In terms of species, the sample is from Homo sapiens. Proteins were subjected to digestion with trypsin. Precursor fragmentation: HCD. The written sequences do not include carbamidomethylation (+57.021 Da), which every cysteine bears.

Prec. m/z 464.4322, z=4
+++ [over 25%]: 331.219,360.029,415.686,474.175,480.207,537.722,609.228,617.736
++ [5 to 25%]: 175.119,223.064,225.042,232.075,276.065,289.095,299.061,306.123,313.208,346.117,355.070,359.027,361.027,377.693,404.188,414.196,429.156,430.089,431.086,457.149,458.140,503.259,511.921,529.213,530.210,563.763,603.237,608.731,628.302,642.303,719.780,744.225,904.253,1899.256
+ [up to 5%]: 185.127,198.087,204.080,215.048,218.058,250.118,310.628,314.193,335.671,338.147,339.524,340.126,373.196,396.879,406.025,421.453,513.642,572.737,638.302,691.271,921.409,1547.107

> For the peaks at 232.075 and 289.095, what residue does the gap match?
The two peaks differ by 57.020; this matches glycine (G), residue mass 57.021.

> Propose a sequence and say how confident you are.
ACGQGFCDECSHDRR (confidence 99%)

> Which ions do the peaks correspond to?
175.119 y1 | 204.080 a2 | 218.058 internal CG | 232.075 b2 | 276.065 internal CD | 289.095 b3 | 313.208 y2-H2O | 314.193 y2-NH3 | 331.219 y2 | 335.671 y5^2+ | 340.126 internal SHD | 346.117 internal CGQ | 415.686 y6^2+ | 457.149 b5-NH3 | 474.175 b5 | 480.207 y7^2+ | 529.213 y8-NH3^2+ | 537.722 y8^2+ | 603.237 b6-H2O | 608.731 y9-H2O^2+ | 609.228 y9-NH3^2+ | 617.736 y9^2+ | 691.271 y10^2+ | 719.780 y11^2+

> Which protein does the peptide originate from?
Zinc finger FYVE domain-containing protein 1 (ZFYVE1, Q9HBF4), residues 739 to 753.

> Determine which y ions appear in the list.
y1, y2, y5, y6, y7, y8, y9, y10 and y11.

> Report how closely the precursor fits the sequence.
Error in ppm: +0.3 (calculated m/z 464.4321).